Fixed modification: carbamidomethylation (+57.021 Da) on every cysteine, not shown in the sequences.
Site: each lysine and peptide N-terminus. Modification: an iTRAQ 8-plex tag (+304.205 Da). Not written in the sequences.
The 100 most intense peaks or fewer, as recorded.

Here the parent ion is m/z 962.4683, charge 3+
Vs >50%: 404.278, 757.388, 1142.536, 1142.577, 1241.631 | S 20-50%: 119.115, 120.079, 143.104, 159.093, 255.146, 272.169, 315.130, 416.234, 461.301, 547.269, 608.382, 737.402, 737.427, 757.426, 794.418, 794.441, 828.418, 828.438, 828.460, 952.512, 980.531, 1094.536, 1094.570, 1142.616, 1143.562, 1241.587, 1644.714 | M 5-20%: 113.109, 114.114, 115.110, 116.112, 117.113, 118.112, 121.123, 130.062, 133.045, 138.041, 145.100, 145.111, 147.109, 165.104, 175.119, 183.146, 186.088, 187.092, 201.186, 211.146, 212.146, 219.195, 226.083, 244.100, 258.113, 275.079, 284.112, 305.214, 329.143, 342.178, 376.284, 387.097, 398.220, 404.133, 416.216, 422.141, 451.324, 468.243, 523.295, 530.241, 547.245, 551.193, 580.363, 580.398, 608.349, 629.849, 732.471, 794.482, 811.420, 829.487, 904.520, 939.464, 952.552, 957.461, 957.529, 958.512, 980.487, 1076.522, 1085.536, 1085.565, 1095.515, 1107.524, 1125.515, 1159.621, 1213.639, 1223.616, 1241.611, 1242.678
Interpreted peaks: 175.119 [y1]; 272.169 [y2]; 547.269 [y5]; 757.388 [y7]; 828.438 [y8]; 1085.536 [y10]; 1142.577 [y11]; 404.278 [b1]; 461.301 [b2]; 608.382 [b3]; 737.402 [b4]; 794.441 [b5]; 980.531 [b6]; 1094.570 [b7]; 1241.631 [b8]; 1644.714 [b11]; 255.146 [y2-NH3]; 342.178 [y3-NH3]; 398.220 [y4-H2O]; 530.241 [y5-NH3]; 811.420 [y8-NH3]; 939.464 [y9-H2O]; 1125.515 [y11-NH3]; 1223.616 [b8-H2O]; 376.284 [a1]; 186.088 [internal-GQ]; 211.146 [internal-PL]; 275.079 [internal-CN]; 315.130 [internal-GQE]; 329.143 [internal-QEA]; 551.193 [internal-FCNE]; 159.093 [Imm-W]; 305.214 [intact tag]; 113.109 [reporter ion]; 114.114 [reporter ion]; 115.110 [reporter ion]; 116.112 [reporter ion]; 117.113 [reporter ion]; 118.112 [reporter ion]; 119.115 [reporter ion]
Proposed peptides:
- VGFEGWNFCNEVGQEAPLMGSPR (confidence 0.99)
Modified residues: only the fixed ones
Mass error: +8.7 ppm
Measured neutral mass: 2884.383 Da
Residues whose order the peaks leave open: C9-E11, Q14-E15, P17-L18, M19-S21

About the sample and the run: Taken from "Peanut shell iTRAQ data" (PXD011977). The sample was prepared from Arachis hypogaea. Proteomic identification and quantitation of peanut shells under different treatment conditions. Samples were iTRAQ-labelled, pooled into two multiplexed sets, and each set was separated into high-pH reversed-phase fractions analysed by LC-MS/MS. The proteins had been digested by trypsin. Instrument = TripleTOF 5600.